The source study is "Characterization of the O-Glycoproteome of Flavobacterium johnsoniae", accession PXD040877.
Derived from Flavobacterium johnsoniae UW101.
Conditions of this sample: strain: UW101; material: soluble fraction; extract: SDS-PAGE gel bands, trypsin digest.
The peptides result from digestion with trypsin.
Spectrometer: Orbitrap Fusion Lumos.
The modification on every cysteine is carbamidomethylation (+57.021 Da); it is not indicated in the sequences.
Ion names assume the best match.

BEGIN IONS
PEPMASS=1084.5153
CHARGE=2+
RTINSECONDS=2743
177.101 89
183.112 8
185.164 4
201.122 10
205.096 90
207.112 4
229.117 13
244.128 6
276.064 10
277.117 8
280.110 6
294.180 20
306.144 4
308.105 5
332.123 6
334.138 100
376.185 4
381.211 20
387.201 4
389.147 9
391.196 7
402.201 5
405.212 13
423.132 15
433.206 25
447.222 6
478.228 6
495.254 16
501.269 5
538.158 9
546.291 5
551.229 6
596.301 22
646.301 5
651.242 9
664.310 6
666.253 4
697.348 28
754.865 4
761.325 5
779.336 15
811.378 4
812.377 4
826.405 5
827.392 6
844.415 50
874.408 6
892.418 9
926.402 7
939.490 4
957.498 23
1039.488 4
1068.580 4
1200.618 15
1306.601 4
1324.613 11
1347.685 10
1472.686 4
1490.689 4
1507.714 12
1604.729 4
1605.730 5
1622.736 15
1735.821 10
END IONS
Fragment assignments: 177.101 [a2] | 201.122 [internal EV-CO] | 205.096 [b2] | 229.117 [internal EV] | 244.128 [internal DK] | 276.064 [internal DC] | 277.117 [internal FE] | 280.110 [internal CF-CO] | 294.180 [y2] | 306.144 [a3] | 308.105 [internal CF] | 334.138 [b3] | 376.185 [internal FEV] | 381.211 [y3] | 389.147 [internal LDC] | 391.196 [internal FDK] | 405.212 [a4] | 423.132 [internal DCF] | 433.206 [b4] | 478.228 [y4-NH3] | 495.254 [y4] | 538.158 [internal DCFD] | 546.291 [b5] | 551.229 [internal CFDK] | 596.301 [y5] | 697.348 [y6] | 826.405 [y7-H2O] | 827.392 [y7-NH3] | 844.415 [y7] | 939.490 [y8-H2O] | 957.498 [y8] | 1200.618 [y10] | 1306.601 [b11-H2O] | 1324.613 [b11] | 1347.685 [y11] | 1490.689 [y12-NH3] | 1507.714 [y12] | 1604.729 [y13-H2O] | 1605.730 [y13-NH3] | 1622.736 [y13] | 1735.821 [y14]
Suggested sequence: GFEVLDCFDKIFTTNSFK
Confidence: 0.99
Runners-up: none
PTMs: only the fixed ones; Molecular formula: C100H146N22O30S; Monoisotopic mass: 2167.0296 Da; Share of listed intensity explained: 85%; Bonds covered: 14 of 17; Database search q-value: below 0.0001; Source protein: Ribose-phosphate pyrophosphokinase (Fjoh_0755, A5FLY3); Taxon: Flavobacterium johnsoniae; Observed mass: 2167.016 Da; Residues whose order the peaks leave open: G1-F2, D9-K10, F17-K18